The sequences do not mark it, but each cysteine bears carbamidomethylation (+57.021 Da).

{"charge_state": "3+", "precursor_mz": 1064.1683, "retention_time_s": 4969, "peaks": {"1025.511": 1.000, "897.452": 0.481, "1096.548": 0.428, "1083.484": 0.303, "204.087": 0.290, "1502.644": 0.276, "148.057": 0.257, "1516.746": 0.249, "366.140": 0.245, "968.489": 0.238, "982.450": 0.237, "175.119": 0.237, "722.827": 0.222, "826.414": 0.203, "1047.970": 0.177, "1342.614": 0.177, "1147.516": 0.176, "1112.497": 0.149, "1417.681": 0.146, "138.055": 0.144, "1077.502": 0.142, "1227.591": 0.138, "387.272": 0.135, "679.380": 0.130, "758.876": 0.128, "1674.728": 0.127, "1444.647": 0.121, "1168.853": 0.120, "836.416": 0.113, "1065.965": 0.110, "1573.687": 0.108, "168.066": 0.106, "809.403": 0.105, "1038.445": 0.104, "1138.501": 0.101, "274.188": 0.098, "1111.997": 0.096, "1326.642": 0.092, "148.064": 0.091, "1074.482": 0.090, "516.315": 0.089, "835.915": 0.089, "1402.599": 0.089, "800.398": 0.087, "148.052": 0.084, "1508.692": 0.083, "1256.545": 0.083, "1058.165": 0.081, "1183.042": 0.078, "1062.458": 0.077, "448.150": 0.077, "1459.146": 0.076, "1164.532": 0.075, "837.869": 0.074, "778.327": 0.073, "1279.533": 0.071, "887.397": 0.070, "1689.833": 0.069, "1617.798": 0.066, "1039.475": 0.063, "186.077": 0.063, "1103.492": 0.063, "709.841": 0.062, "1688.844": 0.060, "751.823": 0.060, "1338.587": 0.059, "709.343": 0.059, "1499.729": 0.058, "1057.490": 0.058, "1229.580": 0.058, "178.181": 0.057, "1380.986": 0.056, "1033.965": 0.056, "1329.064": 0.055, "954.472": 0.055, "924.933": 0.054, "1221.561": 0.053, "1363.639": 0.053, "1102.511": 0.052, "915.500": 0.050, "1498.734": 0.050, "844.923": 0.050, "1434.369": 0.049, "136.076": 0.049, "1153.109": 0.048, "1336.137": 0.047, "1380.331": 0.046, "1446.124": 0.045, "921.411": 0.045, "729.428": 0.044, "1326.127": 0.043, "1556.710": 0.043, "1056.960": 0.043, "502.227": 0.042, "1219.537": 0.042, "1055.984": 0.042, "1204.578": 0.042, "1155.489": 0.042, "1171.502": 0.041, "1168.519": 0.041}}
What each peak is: 175.12 = y1, 274.19 = y2, 387.27 = y3, 516.32 = y4, 679.38 = y5, 826.41 = y6, 897.45 = y7, 968.49 = y8, 1025.51 = y9, 1096.55 = y10, 1227.59 = y11, 1342.61 = y12, 1502.64 = y13, 751.82 = y13^2+, 1573.69 = y14, 1674.73 = y15, 837.87 = y15^2+, 887.40 = y16^2+, 1057.49 = y20^2+, 1363.64 = y26^2+, 921.41 = b8, 1077.50 = b10, 1164.53 = b11, 1221.56 = b12, 1417.68 = b14, 709.34 = b14^2+, 1516.75 = b15, 758.88 = b15^2+, 1617.80 = b16, 809.40 = b16^2+, 1688.84 = b17, 844.92 = b17^2+, 924.93 = b18^2+, 982.45 = b19^2+, 1047.97 = b20^2+, 1083.48 = b21^2+, 1112.00 = b22^2+, 1147.52 = b23^2+, 1183.04 = b24^2+, 1256.55 = b25^2+, 1402.60 = b27^2+, 1459.15 = b28^2+, 1508.69 = b29^2+, 1326.13 = y25-18^2+, 1498.73 = b15-18, 800.40 = b16-18^2+, 835.92 = b17-18^2+, 1074.48 = b21-18^2+, 1138.50 = b23-18^2+, 1058.17 = parent-18^3+, 448.15 = int TACD, 136.08 = imm. Y, 709.84 = b14^2+ 13C, 836.42 = b17-18^2+ 13C, 1112.50 = b22^2+ 13C, 1499.73 = b15-18 13C, 1689.83 = b17 13C
Call: ESTFGYVHGVSGPVVTACDMAGAAM(ox)YELVR
Probability: 0.99
Modified residues: oxidation on M25; Molecular formula: C138H212N36O45S3; Mass error: +8.2 ppm; Share of listed intensity explained: 69%; Backbone bonds with an ion: 21 of 29; Neutral mass: 3189.483 Da; Order not fixed by the main ion series: E1-F4, G5-H8, G9-V10, P13-V14

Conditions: Proteins reduced (DTT), alkylated (iodoacetamide), trypsin digested twice, desalted on C18/HLB; intact glycopeptides enriched by Oasis MAX and/or ZIC-HILIC in different orders; some treated with exoglycosidases; LC-MS/MS on Orbitrap Fusion Lumos with stepped collision energy. Sample details: organism: Mus musculus; material: brain; treatment: hexosaminidase. Protease: trypsin. Spectra from Orbitrap Fusion Lumos, fragmentation method HCD.